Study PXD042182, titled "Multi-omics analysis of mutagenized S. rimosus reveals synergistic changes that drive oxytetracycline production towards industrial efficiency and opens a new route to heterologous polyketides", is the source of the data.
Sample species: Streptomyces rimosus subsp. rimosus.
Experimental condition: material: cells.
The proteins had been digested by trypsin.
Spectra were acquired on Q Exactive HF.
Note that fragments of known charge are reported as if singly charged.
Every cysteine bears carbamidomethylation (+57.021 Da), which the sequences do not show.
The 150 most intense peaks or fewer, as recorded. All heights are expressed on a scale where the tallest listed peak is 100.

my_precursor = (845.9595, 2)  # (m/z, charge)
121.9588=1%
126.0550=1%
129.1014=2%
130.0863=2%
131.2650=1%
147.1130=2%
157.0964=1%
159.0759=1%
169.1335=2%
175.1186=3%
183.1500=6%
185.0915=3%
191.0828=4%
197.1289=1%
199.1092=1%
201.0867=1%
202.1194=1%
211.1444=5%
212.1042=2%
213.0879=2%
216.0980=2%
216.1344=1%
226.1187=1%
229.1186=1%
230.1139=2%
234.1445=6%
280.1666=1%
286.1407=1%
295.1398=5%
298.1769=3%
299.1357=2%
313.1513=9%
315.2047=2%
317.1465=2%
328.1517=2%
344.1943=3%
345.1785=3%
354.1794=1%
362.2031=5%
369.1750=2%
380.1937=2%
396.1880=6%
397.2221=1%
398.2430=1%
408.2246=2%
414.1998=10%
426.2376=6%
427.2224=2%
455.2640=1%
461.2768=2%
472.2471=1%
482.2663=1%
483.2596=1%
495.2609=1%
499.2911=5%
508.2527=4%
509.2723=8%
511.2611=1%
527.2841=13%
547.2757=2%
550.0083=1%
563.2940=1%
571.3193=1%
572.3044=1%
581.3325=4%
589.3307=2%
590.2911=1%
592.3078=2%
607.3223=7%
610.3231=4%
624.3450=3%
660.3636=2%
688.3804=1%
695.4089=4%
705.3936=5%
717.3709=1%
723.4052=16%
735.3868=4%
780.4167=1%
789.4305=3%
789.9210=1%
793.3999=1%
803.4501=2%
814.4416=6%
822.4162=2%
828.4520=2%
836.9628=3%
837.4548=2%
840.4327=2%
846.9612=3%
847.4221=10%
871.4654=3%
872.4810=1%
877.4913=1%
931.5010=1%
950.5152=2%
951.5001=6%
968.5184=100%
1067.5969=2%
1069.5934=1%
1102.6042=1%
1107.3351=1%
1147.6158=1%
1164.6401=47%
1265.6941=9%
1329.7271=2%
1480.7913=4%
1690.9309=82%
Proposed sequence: LPSQTPVPGPQQVQSK
Probability: 99%
Precursor error: -0.3 ppm
Explained intensity: 70%
Bonds covered: 14 of 15
Species: Streptomyces rimosus
Observed mass: 1689.904 Da
Ion assignments: y9 (968.5184), y11 (1164.6401), b7 (723.4052), b5 (527.2841), PSQT internal (414.1998), PSQ internal (313.1513), y12 (1265.6941), b5-H2O (509.2723), PGPQQV internal (607.3223), y7 (814.4416), a2 (183.1500), y9-NH3 (951.5001), y2 (234.1445), b4 (426.2376), a5 (499.2911), b7-H2O (705.3936), PSQ-H2O internal (295.1398), y3 (362.2031), b2 (211.1444), y14 (1480.7913), a7 (695.4089), PGPQQ internal (508.2527), PSQTPV internal (610.3231), b3 (298.1769), PS internal (185.0915), y15++ (789.4305), y3-NH3 (345.1785), prec-H2O++ (836.9628), y8 (871.4654), b6 (624.3450), y3-H2O (344.1943), y1-H2O (129.1014), y4 (461.2768), y10 (1067.5969), SQ internal (216.0980), y9-H2O (950.5152), y8-H2O++ (427.2224), b4-H2O (408.2246), y5 (589.3307), SQT internal (317.1465), PV-CO internal (169.1335), y1 (147.1130), QT internal (230.1139), b13 (1329.7271), y1-NH3 (130.0863), QT-H2O internal (212.1042), SQT-H2O internal (299.1357), PGPQ internal (380.1937), b3-H2O (280.1666), y15-H2O++ (780.4167), a4 (398.2430), PQQ internal (354.1794), b11 (1102.6042), PV internal (197.1289), QT-CO internal (202.1194), y5-NH3 (572.3044), y2-H2O (216.1344), y11-NH3 (1147.6158), PS-CO internal (157.0964), PQ internal (226.1187), y13-H2O++ (688.3804), b9 (877.4913), y5-H2O (571.3193), TP internal (199.1092)